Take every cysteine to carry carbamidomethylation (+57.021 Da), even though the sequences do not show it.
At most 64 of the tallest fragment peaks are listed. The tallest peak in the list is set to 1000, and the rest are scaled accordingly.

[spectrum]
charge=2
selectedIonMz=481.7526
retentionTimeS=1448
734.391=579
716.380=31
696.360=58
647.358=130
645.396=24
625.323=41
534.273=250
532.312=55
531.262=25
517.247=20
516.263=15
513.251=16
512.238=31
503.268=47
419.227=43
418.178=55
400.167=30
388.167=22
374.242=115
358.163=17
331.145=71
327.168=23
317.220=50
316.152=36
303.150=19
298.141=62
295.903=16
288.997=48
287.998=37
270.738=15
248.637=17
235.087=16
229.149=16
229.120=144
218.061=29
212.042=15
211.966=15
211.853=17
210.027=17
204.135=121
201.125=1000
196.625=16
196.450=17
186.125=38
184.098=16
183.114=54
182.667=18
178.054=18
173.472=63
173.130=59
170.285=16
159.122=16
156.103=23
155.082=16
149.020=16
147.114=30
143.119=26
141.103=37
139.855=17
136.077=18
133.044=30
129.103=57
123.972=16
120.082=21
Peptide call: DLSLCGLGK [secure, 99%]
Mods: only the fixed ones | Formula: C40H71N11O14S | Bond coverage: 7 of 8 | Protein: NADP-reducing hydrogenase subunit HndC (nuoF, Q1PW49) | Protein's organism: Kuenenia stuttgartiensis | Precursor neutral mass: 961.491 Da | Order not shown by the fragments: D1-L2
Fragment matches:
129.103,y1-H2O
133.044,imm C(cam)
147.114,y1
186.125,y2-H2O
201.125,a2
204.135,y2
218.061,int. CG
229.120,b2
298.141,b3-H2O
316.152,b3
317.220,y3
331.145,int. LCG
374.242,y4
388.167,int. CGLG
418.178,int. SLCG
517.247,y5-NH3
534.273,y5
647.358,y6
716.380,y7-H2O
734.391,y7

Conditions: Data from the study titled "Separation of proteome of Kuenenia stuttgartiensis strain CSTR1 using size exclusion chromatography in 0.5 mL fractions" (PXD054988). The sample originates from Candidatus Kuenenia stuttgartensis. Proteolysis was carried out with trypsin. Measured on Orbitrap Fusion (HCD).